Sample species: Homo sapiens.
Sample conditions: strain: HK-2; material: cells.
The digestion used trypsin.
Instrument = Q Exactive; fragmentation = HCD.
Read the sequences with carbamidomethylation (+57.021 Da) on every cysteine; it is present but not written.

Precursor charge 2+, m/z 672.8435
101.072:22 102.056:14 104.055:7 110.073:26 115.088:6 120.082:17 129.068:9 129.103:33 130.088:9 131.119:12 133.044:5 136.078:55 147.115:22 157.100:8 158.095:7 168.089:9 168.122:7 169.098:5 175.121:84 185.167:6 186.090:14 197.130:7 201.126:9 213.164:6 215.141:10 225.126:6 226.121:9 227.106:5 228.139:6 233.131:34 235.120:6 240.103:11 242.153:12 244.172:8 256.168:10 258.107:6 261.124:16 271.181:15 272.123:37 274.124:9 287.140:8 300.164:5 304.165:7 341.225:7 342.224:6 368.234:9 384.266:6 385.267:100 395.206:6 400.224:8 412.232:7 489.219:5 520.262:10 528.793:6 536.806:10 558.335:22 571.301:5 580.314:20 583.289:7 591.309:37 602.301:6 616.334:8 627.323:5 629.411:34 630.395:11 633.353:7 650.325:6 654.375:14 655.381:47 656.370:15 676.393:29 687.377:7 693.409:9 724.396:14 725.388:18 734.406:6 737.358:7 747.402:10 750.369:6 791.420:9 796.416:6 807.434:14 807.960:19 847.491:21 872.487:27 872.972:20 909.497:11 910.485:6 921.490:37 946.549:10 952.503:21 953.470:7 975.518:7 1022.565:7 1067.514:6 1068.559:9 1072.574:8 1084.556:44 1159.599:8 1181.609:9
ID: YPYNNLYLER
Reliability: secure, 99%
Molecular formula: C63H89N15O18; Precursor error: +15.9 ppm; Intensity explained: 26%; From protein: NADH dehydrogenase [ubiquinone] 1 beta subcomplex subunit 8, mitochondrial (NDUFB8, O95169); Location: 161-170; Taxon: Homo sapiens; Observed mass: 1343.672 Da; Residues whose order the peaks leave open: N4-L6, Y7-L8
Peaks accounted for: 175.12 y1+; 136.08 immonium Y; 1084.56 y8+; 591.31 y9++; 921.49 y7+; 233.13 a2+; 580.31 y4+; 261.12 b2+; 102.06 immonium E; 1181.61 y9+; 287.14 y2-NH3+; 400.22 y3-NH3+; 158.10 y1-NH3+; 304.17 y2+; 602.30 internal PYNNL